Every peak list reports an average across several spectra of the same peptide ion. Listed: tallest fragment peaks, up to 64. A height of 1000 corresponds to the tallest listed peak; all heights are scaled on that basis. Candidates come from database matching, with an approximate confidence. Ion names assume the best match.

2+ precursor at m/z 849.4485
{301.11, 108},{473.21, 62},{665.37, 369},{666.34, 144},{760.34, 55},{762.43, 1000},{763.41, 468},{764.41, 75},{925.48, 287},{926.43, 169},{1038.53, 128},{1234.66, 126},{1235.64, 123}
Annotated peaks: 301.11 (y3), 665.37 (y7), 666.34 (y7 iso1), 762.43 (y8), 763.41 (y8 iso1), 925.48 (y9), 926.43 (y9 iso1), 1038.53 (y10), 1234.66 (y12)
Peptide matches:
#1 YEGNPVLYPPPGIGPK: 90%
Mods: none; Formula: C81H120N18O22; Calculated monoisotopic mass: 1696.8825 Da

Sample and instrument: The sample was obtained from Zea mays. Peptides were fragmented with HCD. Fragment tolerance: 0.5 m/z.